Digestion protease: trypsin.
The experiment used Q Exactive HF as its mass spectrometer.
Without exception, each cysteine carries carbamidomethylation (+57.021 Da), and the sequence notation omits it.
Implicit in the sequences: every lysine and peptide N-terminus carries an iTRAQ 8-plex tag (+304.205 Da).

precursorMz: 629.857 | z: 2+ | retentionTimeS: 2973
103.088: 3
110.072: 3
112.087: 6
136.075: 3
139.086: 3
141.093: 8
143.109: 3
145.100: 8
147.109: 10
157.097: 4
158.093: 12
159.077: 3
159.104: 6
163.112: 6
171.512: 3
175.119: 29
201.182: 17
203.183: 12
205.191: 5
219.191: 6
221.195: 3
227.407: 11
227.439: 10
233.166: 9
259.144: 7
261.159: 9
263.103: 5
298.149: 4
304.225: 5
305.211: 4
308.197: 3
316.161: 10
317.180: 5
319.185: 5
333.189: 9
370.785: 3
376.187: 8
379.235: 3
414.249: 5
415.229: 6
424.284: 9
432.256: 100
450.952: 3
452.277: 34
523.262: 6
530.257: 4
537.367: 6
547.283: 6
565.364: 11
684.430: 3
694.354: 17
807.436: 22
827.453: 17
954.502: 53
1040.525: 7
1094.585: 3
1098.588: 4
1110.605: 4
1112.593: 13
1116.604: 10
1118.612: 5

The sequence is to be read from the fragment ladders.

Precursor record: m/z 629.857 | charge 2+ | neutral mass 1257.699 Da.

y-ion ladder, read starting at the C-terminus, from H2O plus a proton (19.018):
y1 175.119: +156.101 = R
y3 333.189: +158.070 = possibly A + S, or G + T (order not shown)
y4 432.256: +99.067 = V
y5 547.283: +115.027 = D
y6 694.354: +147.071 = F
y7 807.436: +113.082 = L/I
Taking the last y ion from MH+ leaves 451.27 = F with the terminal +304.21

In the b series, reading runs from the N-terminus and begins at a proton (1.007):
b1 452.277: +451.270 = F with the terminal +304.21
b2 565.364: +113.087 = L/I
b4 827.453: +262.089 = possibly D + F, or M + M (order not shown)

These singly charged ions give only part of the sequence: FLFDV<158.070>R. L stands for leucine or isoleucine, which have the same mass.

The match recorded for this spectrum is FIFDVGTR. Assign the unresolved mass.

- GT: calculated 158.069, observed 158.070
The whole peptide comes to 1257.702 Da, against 1257.699 measured.

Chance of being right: 99%
Peak assignments: y4 at 432.256, b1 at 452.277, y1 at 175.119, y7 at 807.436, y6 at 694.354, b4 at 827.453, y1-NH3 at 158.093, b2 at 565.364, y3-NH3 at 316.161, y3 at 333.189, a1 at 424.284, int IF-CO at 233.166, int IF at 261.159, int IFD at 376.187, y2-NH3 at 259.144, y5 at 547.283, R-NH3 immonium at 112.087, y4-NH3 at 415.229, a2 at 537.367, y4-H2O at 414.249, int FD at 263.103, int VG at 157.097, tag ion at 305.211, y5-NH3 at 530.257, a3 at 684.430, int GT at 159.077